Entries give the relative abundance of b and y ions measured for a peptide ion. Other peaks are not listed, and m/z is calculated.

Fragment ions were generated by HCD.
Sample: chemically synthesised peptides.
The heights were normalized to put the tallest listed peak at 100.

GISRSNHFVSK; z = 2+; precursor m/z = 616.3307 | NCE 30
- 147.113=16 "y1"
- 171.113=2 "b2"
- 234.145=68 "y2"
- 333.213=31 "y3"
- 376.694=50 "b7^2"
- 450.228=100 "b8^2"
- 480.282=13 "y4"
- 499.762=60 "b9^2"
- 543.278=40 "b10^2"
- 615.321=4 "b6"
- 752.380=39 "b7"
- 899.448=38 "b8"
- 998.517=50 "b9"

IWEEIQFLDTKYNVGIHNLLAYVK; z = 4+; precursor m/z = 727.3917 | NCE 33
- 147.113=46 "y1"
- 246.181=25 "y2"
- 300.171=100 "b2"
- 409.245=20 "y3"
- 429.213=14 "b3"
- 479.279=39 "y8^2"
- 480.282=26 "y4"
- 535.821=4 "y9^2"
- 558.256=21 "b4"
- 564.332=15 "y10^2"
- 578.330=14 "y15^3"
- 593.366=10 "y5"
- 613.866=9 "y11^2"
- 616.672=5 "y16^3"
- 654.367=6 "y17^3"
- 670.888=7 "y12^2"
- 703.389=8 "y18^3"
- 706.450=8 "y6"
- 746.076=12 "y19^3"
- 752.420=18 "y13^2"
- 783.770=20 "y20^3"
- 816.467=10 "y14^2"
- 820.493=25 "y7"
- 826.785=10 "y21^3"
- 866.991=29 "y15^2"
- 869.799=40 "y22^3"
- 924.504=36 "y16^2"
- 931.825=8 "y23^3"
- 957.552=28 "y8"
- 981.046=36 "y17^2"
- 1054.581=45 "y18^2"
- 1101.055=6 "b18^2"
- 1118.610=19 "y19^2"
- 1127.657=24 "y10"
- 1175.152=10 "y20^2"
- 1226.726=4 "y11"
- 1239.673=5 "y21^2"
- 1340.769=7 "y12"
- 1503.832=8 "y13"

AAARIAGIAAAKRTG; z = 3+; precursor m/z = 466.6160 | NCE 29
- 143.081=15 "b2"
- 177.087=1 "y2"
- 214.119=1 "b3"
- 231.145=5 "y4^2"
- 266.664=20 "y5^2"
- 277.674=2 "b6^2"
- 302.182=48 "y6^2"
- 306.185=7 "b7^2"
- 333.188=9 "y3"
- 337.701=78 "y7^2"
- 362.727=14 "b8^2"
- 370.220=4 "b4"
- 394.243=5 "y8^2"
- 398.245=15 "b9^2"
- 422.754=6 "y9^2"
- 433.764=6 "b10^2"
- 458.272=2 "y10^2"
- 461.283=44 "y4"
- 469.283=1 "b11^2"
- 483.304=3 "b5"
- 514.814=2 "y11^2"
- 532.320=68 "y5"
- 533.330=15 "b12^2"
- 554.341=7 "b6"
- 592.865=2 "y12^2"
- 603.357=89 "y6"
- 611.362=100 "b7"
- 628.383=20 "y13^2"
- 663.902=15 "y14^2"
- 674.394=65 "y7"
- 724.446=70 "b8"
- 787.478=2 "y8"
- 795.484=32 "b9"
- 844.500=3 "y9"
- 866.521=8 "b10"
- 937.558=3 "b11"

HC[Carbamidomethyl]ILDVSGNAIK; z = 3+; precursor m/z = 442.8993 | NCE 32
- 147.113=12 "y1"
- 260.197=14 "y2"
- 262.636=4 "b4^2"
- 295.169=4 "y6^2"
- 298.097=55 "b2"
- 331.234=8 "y3"
- 344.703=1 "y7^2"
- 411.181=69 "b3"
- 445.277=8 "y4"
- 502.298=37 "y5"
- 524.265=20 "b4"
- 589.330=100 "y6"
- 639.292=99 "b5"
- 688.399=15 "y7"
- 738.360=9 "b6"
- 803.426=12 "y8"

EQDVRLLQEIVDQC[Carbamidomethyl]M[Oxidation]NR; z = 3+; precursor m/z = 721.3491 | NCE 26
- 175.119=4 "y1"
- 258.108=16 "b2"
- 289.162=4 "y2"
- 298.618=2 "y4^2"
- 362.647=3 "y5^2"
- 371.198=8 "b6^2"
- 373.135=2 "b3"
- 420.160=13 "y6^2"
- 427.740=2 "b7^2"
- 436.197=9 "y3"
- 469.695=17 "y7^2"
- 491.769=10 "b8^2"
- 526.237=3 "y8^2"
- 556.291=78 "b9^2"
- 596.228=30 "y4"
- 612.833=14 "b10^2"
- 662.367=3 "b11^2"
- 724.286=25 "y5"
- 839.313=99 "y6"
- 845.922=7 "y13^2"
- 854.473=16 "b7"
- 895.456=2 "y14^2"
- 938.382=100 "y7"
- 952.969=23 "y15^2"
- 982.532=13 "b8"
- 1051.466=11 "y8"
- 1111.574=39 "b9"
- 1180.509=5 "y9"
- 1224.658=13 "b10"
- 1323.727=3 "b11"

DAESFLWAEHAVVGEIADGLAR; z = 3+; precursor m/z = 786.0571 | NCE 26
- 175.119=8 "y1"
- 187.071=49 "b2"
- 246.156=8 "y2"
- 316.114=30 "b3"
- 403.146=13 "b4"
- 416.262=36 "y4"
- 500.775=11 "y10^2"
- 531.289=35 "y5"
- 550.214=12 "b5"
- 593.762=12 "b10^2"
- 602.326=89 "y6"
- 629.280=18 "b11^2"
- 654.357=12 "y13^2"
- 663.298=19 "b6"
- 678.815=6 "b12^2"
- 715.410=39 "y7"
- 718.878=9 "y14^2"
- 728.349=9 "b13^2"
- 754.397=28 "y15^2"
- 756.859=7 "b14^2"
- 821.381=7 "b15^2"
- 844.452=18 "y8"
- 847.436=61 "y16^2"
- 849.378=7 "b7"
- 901.474=100 "y9"
- 903.979=63 "y17^2"
- 977.513=40 "y18^2"
- 1000.542=62 "y10"
- 1021.029=75 "y19^2"
- 1085.550=29 "y20^2"
- 1099.611=10 "y11"
- 1170.648=9 "y12"
- 1186.516=4 "b10"
- 1257.553=28 "b11"
- 1356.622=40 "b12"
- 1455.690=13 "b13"
- 1641.754=8 "b15"

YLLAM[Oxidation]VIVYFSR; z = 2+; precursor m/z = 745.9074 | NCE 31
- 175.119=18 "y1"
- 262.151=7 "y2"
- 277.155=100 "b2"
- 390.239=22 "b3"
- 409.219=15 "y3"
- 461.276=7 "b4"
- 515.773=3 "y8^2"
- 572.283=42 "y4"
- 607.834=3 "y10^2"
- 608.311=7 "b5"
- 671.351=61 "y5"
- 707.380=7 "b6"
- 784.435=88 "y6"
- 883.504=76 "y7"
- 1030.539=36 "y8"
- 1082.595=5 "b9"
- 1101.576=46 "y9"
- 1214.660=30 "y10"

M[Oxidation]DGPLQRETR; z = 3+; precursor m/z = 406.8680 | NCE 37
- 175.119=55 "y1"
- 263.070=7 "b2"
- 276.167=100 "y2"
- 281.159=14 "y4^2"
- 320.091=2 "b3"
- 345.188=40 "y5^2"
- 401.730=58 "y6^2"
- 405.209=21 "y3"
- 450.257=70 "y7^2"
- 478.767=95 "y8^2"
- 536.281=11 "y9^2"
- 561.310=1 "y4"
- 689.369=2 "y5"

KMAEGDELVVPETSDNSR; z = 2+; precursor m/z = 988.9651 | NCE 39
- 175.119=68 "y1"
- 260.143=4 "b2"
- 262.151=13 "y2"
- 331.180=10 "b3"
- 376.194=79 "y3"
- 491.221=5 "y4"
- 578.253=12 "y5"
- 632.271=8 "b6"
- 679.301=28 "y6"
- 761.313=6 "b7"
- 808.343=6 "y7"
- 874.398=7 "b8"
- 905.396=100 "y8"
- 1004.464=32 "y9"
- 1103.533=23 "y10"
- 1216.617=14 "y11"
- 1345.659=6 "y12"

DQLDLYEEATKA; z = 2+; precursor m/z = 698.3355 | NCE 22
- 218.150=15 "y2"
- 244.093=100 "b2"
- 319.198=9 "y3"
- 357.177=24 "b3"
- 390.235=8 "y4"
- 472.204=20 "b4"
- 519.277=8 "y5"
- 576.793=3 "y10^2"
- 585.288=14 "b5"
- 640.822=2 "y11^2"
- 648.320=16 "y6"
- 653.812=11 "b11^2"
- 748.351=7 "b6"
- 811.383=30 "y7"
- 877.394=4 "b7"
- 924.467=15 "y8"
- 1006.436=3 "b8"
- 1039.494=38 "y9"
- 1077.474=4 "b9"
- 1152.578=36 "y10"
- 1178.521=7 "b10"

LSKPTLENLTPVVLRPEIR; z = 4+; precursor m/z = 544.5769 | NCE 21
- 175.119=1 "y1"
- 201.123=2 "b2"
- 288.203=3 "y2"
- 320.705=1 "b6^2"
- 329.218=1 "b3"
- 360.229=14 "y9^3"
- 385.226=5 "b7^2"
- 392.245=1 "y6^2"
- 393.912=5 "y10^3"
- 426.271=1 "b4"
- 431.606=1 "y11^3"
- 441.780=1 "y7^2"
- 442.248=7 "b8^2"
- 469.621=1 "y12^3"
- 491.314=1 "y8^2"
- 498.790=8 "b9^2"
- 512.635=1 "y13^3"
- 514.298=1 "y4"
- 527.319=3 "b5"
- 539.840=100 "y9^2"
- 549.314=14 "b10^2"
- 590.364=38 "y10^2"
- 616.363=3 "y16^3"
- 640.403=3 "b6"
- 646.906=9 "y11^2"
- 659.061=5 "y17^3"
- 688.072=11 "y18^3"
- 696.909=1 "b13^2"
- 703.928=15 "y12^2"
- 768.449=2 "y13^2"
- 769.445=4 "b7"
- 875.515=1 "y15^2"
- 883.488=5 "b8"
- 924.041=1 "y16^2"
- 996.572=2 "b9"
- 1097.620=1 "b10"